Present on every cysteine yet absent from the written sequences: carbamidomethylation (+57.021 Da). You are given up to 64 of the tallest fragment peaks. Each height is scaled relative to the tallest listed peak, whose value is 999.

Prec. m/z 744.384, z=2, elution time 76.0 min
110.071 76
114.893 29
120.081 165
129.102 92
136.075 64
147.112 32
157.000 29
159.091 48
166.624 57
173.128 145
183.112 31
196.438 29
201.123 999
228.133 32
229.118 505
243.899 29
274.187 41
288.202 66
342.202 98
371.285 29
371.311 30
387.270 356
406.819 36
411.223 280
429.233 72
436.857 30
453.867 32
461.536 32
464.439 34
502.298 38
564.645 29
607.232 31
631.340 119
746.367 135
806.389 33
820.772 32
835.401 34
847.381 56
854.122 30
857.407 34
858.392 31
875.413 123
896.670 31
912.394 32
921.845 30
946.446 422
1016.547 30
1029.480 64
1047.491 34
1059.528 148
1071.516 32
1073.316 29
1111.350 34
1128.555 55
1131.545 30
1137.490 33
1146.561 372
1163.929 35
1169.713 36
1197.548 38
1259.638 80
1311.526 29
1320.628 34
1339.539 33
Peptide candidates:
- DIISIAEDEDLRV 0.99
Explained intensity: 65% | Backbone bonds with an ion: 10 of 12 | Protein's organism: Homo sapiens | Order not shown by the fragments: D1-I2, R12-V13
Assigned peaks:
- 274.187: y2
- 387.270: y3
- 502.298: y4
- 631.340: y5
- 746.367: y6
- 875.413: y7
- 946.446: y8
- 1059.528: y9
- 1146.561: y10
- 1259.638: y11
- 229.118: b2
- 342.202: b3
- 429.233: b4
- 1128.555: y10-18
- 411.223: b4-18
- 201.123: a2

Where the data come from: The analysed material came from Homo sapiens. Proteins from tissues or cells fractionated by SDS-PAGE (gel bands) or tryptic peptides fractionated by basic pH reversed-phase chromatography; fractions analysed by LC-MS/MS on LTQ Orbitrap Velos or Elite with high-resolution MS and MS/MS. Sample details: clinical group: histologically normal; time: adult; material: CD8+ T cells; extract: basic reversed-phase peptide fractionation; method: basic reversed-phase fractionation, LTQ Orbitrap Velos; fraction: 04. Fragment ions were generated by HCD.